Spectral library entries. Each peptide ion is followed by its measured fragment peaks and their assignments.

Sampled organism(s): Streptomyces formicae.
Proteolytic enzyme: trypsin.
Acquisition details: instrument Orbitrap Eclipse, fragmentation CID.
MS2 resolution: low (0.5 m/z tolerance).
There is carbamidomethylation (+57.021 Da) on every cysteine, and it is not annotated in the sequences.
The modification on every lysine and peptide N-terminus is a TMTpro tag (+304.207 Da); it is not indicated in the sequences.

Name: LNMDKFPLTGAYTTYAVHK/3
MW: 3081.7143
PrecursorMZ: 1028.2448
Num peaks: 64
451.31 369 y1
588.40 868 y2
679.41 501 y9(2+) or b6(2+)
687.41 388 y3
758.49 346 y4
778.45 424 b4
784.45 281 b8(2+)
834.98 210 b9(2+)
863.48 170 y13(2+) or b10(2+)
863.93 190
898.99 400 b11(2+)
899.57 300
921.57 257 y5
980.53 351 b12(2+)
981.01 238
992.61 155
1010.55 116
1072.55 260 b14-18(2+)
1073.03 223
1081.57 188 b14(2+)
1082.12 171
1123.66 246 y7
1149.07 128
1153.16 460 y15(2+)
1153.60 360
1154.09 385
1154.60 305
1163.09 252 b15(2+)
1163.60 236
1198.63 967 b16(2+)
1199.18 910
1210.68 261 b5 or y16(2+)
1248.17 898 b17(2+)
1248.67 608
1249.20 175
1286.68 259 y8
1287.61 134 y8 13C
1316.68 320 b18(2+)
1317.14 245
1325.69 113
1333.18 166 y18(2+)
1333.78 223
1342.19 115
1357.78 412 y9 or b6
1358.77 154
1414.76 290 y10
1415.73 109 y10 13C
1427.29 109
1427.77 118
1453.73 132
1454.72 166 b7
1455.76 121 b7 13C
1461.29 128
1461.79 660
1462.28 728
1462.79 450
1463.28 647
1463.77 999
1464.25 867
1464.74 983
1465.25 451
1515.83 177 y11
1725.88 306 y13
1726.94 221 y13 13C
Chance of being right: 99%

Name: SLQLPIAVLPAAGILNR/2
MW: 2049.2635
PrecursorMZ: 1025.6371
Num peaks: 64
392.20 63 b1
393.20 14 b1 13C
477.36 13 a2
487.31 13 b2-18
505.37 60 b2
506.31 22 b2 13C
522.33 21
572.41 23 y5
605.49 20
633.45 288 b3
634.39 118 b3 13C
702.48 17
718.49 62 a4
719.50 35
746.55 420 b4
747.52 212 b4 13C
794.43 15
795.42 17
811.50 234 y8
812.52 187
907.58 14
924.59 119 y9
925.63 114
928.57 13
956.60 83 b6
957.60 62 b6 13C
990.88 15
995.57 15
999.37 15
1008.30 35
1094.73 61 y11
1095.68 92
1126.73 112 b8
1127.68 133
1207.76 20 y12
1208.77 24
1239.85 129 b9
1240.85 199
1288.80 27
1304.84 428 y13
1305.84 999
1306.81 103
1408.94 17
1417.90 59 y14
1418.90 202
1419.83 33
1479.90 19
1528.91 13
1529.95 24
1546.00 24 y15
1546.99 118
1658.99 19
1660.06 88
1747.20 17
1821.92 17
1822.27 18
1877.16 23
1891.13 59
1892.09 13
1893.13 17
1894.17 207
1895.14 69
1896.18 61
1897.21 112
Chance of being right: 99%

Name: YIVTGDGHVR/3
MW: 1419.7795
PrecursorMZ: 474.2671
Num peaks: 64
175.09 28 y1
234.65 72
274.09 105 y2
292.11 51 y5(2+)
310.62 35
320.60 166 y6(2+)
321.09 30
324.59 30
340.68 92 b3(2+)
352.37 35
352.81 36
362.09 45
371.11 708 y7(2+)
371.65 157
376.20 66
376.67 64
382.24 94
391.23 198 b4(2+)
391.74 41
410.69 130 b5-18(2+)
411.21 60 y3
411.73 32
418.80 40
419.12 53
419.50 174
419.87 73
420.66 186 y8(2+)
421.15 29
440.34 27 a1
451.36 144
452.34 61
462.29 64
462.65 30
468.29 970 y4 or b1
469.25 67
499.63 31
500.11 49
500.58 27
574.21 81 b8(2+)
574.76 49
578.59 25
579.36 28
579.89 29
580.47 55
581.36 999 b2
582.35 181 b2 13C
583.29 234 y5
623.75 74
624.27 56
628.21 35
628.78 88
630.75 33
632.67 26
637.40 47
638.36 43
640.30 626 y6
641.32 84 y6 13C
680.42 721 b3
681.40 153 b3 13C
723.40 56 y7-18
741.38 742 y7
742.32 190 y7 13C
781.47 66 b4
840.39 65 y8
Chance of being right: 99%